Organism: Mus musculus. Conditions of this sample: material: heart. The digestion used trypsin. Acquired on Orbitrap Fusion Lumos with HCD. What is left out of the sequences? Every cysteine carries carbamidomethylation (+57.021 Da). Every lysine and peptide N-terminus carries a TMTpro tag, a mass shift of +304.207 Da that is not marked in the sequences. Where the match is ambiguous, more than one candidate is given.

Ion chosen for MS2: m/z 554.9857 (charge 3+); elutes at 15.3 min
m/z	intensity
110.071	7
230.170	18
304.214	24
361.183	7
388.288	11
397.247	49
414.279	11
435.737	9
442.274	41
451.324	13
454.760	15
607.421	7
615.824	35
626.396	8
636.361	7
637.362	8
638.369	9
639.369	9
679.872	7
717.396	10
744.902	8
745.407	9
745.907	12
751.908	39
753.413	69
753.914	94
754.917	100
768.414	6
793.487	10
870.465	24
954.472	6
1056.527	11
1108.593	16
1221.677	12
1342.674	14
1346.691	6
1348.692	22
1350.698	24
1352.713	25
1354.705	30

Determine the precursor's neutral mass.
It comes to 1661.935 Da, via (m/z − 1.00728) × 3.

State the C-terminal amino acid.
Lysine, K.

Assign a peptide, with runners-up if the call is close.
HIAEDADRK
Probability: 99%

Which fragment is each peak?
110.071 H immonium | 304.214 y2 2+ | 397.247 y4 2+ | 414.279 a1 | 435.737 b5 2+ | 442.274 b1 | 451.324 y1 | 454.760 y5 2+ | 607.421 y2 | 626.396 b3 | 793.487 y4 | 870.465 b5 | 1056.527 b7 | 1108.593 y7 | 1221.677 y8

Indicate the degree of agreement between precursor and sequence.
From the calculated m/z, 554.9855, an error of +0.4 ppm follows.